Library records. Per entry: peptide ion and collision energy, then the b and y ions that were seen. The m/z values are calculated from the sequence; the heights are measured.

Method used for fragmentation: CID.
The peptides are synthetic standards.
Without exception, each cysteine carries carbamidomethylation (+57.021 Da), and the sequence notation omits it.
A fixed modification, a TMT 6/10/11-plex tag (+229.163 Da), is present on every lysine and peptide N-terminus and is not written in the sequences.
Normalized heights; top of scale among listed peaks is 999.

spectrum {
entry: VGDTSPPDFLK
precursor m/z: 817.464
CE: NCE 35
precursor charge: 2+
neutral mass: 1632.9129
m/z,intensidade,atribuição
329.239,100,b1
376.276,200,y1
386.260,60,b2
473.284,40,y6++
489.360,140,y2
501.287,999,b3
602.335,180,b4
636.428,989,y3
689.367,519,b5
751.455,70,y4
786.419,40,b6
848.508,110,y5
945.561,779,y6
998.499,849,b8
1032.593,180,y7
1133.640,919,y8
1145.568,70,b9
1248.667,30,y9
1258.652,120,b10
1305.689,160,y10
}

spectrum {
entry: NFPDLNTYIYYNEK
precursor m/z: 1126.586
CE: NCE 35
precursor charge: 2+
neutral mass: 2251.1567
m/z,intensidade,atribuição
344.213,190,b1
376.276,170,y1
491.282,410,b2
505.318,80,y2
588.334,80,b3
619.361,190,y3
703.361,999,b4
718.867,20,y9++
782.425,380,y4
816.445,160,b5
881.448,30,y12++
930.488,180,b6
945.488,689,y5
954.983,80,y13++
1031.536,150,b7
1058.572,310,y6
1194.599,190,b8
1221.635,240,y7
1307.683,320,b9
1322.683,230,y8
1436.726,230,y9
1470.747,130,b10
1549.810,759,y10
1633.810,110,b11
1664.837,40,y11
1747.853,50,b12
1761.890,649,y12
1876.896,100,b13
1908.958,90,y13
}

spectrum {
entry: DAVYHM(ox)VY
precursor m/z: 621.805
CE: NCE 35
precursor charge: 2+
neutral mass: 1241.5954
m/z,intensidade,atribuição
345.197,20,b1
408.216,250,b5++
428.185,50,y3
449.710,140,y7++
481.734,999,b6++
515.303,50,b3
531.268,879,b7++
565.244,50,y4
678.366,140,b4
728.307,20,y5
815.425,140,b5
898.413,20,y7
}

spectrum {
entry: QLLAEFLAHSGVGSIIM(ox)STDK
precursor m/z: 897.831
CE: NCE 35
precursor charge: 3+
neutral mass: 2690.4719
m/z,intensidade,atribuição
358.229,20,b1
376.276,180,y1
470.255,20,y6++
471.313,50,b2
491.303,30,y2
526.797,20,y7++
570.313,30,y8++
584.397,60,b3
592.350,100,y3
598.823,100,y9++
626.866,140,b9++
648.358,20,y10++
655.434,70,b4
670.382,220,b10++
676.868,40,y11++
679.382,140,y4
698.893,420,b11++
720.384,40,y12++
748.427,410,b12++
776.938,140,b13++
784.477,170,b5
788.914,100,y13++
820.454,150,b14++
824.432,90,y14++
826.418,200,y5
876.996,999,b15++
880.974,50,y15++
931.545,100,b6
933.538,220,b16++
939.502,180,y6
954.509,100,y16++
1007.056,50,b17++
1019.030,20,y17++
1044.629,130,b7
1050.572,30,b18++
1052.586,70,y7
1054.548,60,y18++
1101.095,20,b19++
1111.090,40,y19++
1115.666,220,b8
1139.618,90,y8
1158.609,180,b20++
1167.632,80,y20++
1196.639,170,y9
1252.725,40,b9
1295.708,220,y10
1339.757,20,b10
1352.729,70,y11
1439.761,50,y12
1495.847,20,b12
1552.869,10,b13
1576.820,10,y13
1639.901,40,b14
}

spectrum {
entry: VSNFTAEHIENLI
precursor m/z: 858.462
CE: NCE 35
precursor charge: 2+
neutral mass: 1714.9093
m/z,intensidade,atribuição
530.314,10,b3
558.288,230,b8++
601.356,20,y5
614.830,100,b9++
677.382,20,b4
679.351,260,b10++
736.373,649,b11++
738.414,40,y6
778.430,80,b5
792.915,999,b12++
978.509,120,b7
1115.568,60,b8
1228.652,40,b9
}

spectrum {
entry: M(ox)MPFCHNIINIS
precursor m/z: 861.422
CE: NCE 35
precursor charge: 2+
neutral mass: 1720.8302
m/z,intensidade,atribuição
508.246,10,b2
582.254,130,b7++
607.803,90,y10++
638.796,180,b8++
673.388,10,y6
695.338,160,b9++
752.367,539,b4
808.901,999,b11++
810.447,40,y7
912.398,20,b5
970.477,10,y8
1049.457,30,b6
1163.500,20,b7
1214.599,10,y10
1276.584,20,b8
}

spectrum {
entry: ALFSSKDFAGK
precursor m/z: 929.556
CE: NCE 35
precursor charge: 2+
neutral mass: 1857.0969
m/z,intensidade,atribuição
301.207,100,b1
376.276,70,y1
414.291,170,b2
433.297,160,y2
504.334,100,y3
546.845,10,b6++
561.360,150,b3
562.347,50,y6++
604.358,170,b7++
605.863,50,y7++
648.392,90,b4
649.379,100,y8++
651.403,929,y4
677.892,50,b8++
713.411,80,b9++
722.914,120,y9++
735.424,30,b5
741.922,50,b10++
766.430,170,y5
779.456,250,y10++
1092.682,100,b6
1123.688,80,y6
1207.709,999,b7
1210.720,140,y7
1297.752,250,y8
1354.777,90,b8
1425.814,140,b9
1444.820,190,y9
1482.836,70,b10
1557.904,100,y10
}

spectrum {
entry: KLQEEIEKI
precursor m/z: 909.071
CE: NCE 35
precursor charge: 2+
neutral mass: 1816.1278
m/z,intensidade,atribuição
489.360,260,y2
543.832,30,b5++
559.319,60,y7++
587.428,300,b1
600.374,70,b6++
615.861,20,y8++
618.402,130,y3
664.895,70,b7++
700.512,100,b2
731.486,190,y4
828.571,160,b3
843.524,999,b8++
860.529,180,y5
957.613,190,b4
989.572,90,y6
1086.656,220,b5
1117.630,120,y7
1199.740,130,b6
1230.714,280,y8
1328.783,330,b7
}

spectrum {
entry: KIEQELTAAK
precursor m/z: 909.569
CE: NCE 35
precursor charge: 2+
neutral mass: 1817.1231
m/z,intensidade,atribuição
376.276,569,y1
447.313,539,y2
518.350,420,y3
543.832,120,b5++
559.816,180,y8++
587.428,999,b1
600.374,150,b6++
619.398,599,y4
650.897,190,b7++
686.416,150,b8++
700.512,370,b2
721.935,190,b9++
732.482,719,y5
829.555,809,b3
861.524,270,y6
957.613,350,b4
989.583,549,y7
1086.656,769,b5
1118.625,569,y8
1199.740,539,b6
1231.710,889,y9
1300.788,480,b7
1371.825,539,b8
1442.862,669,b9
}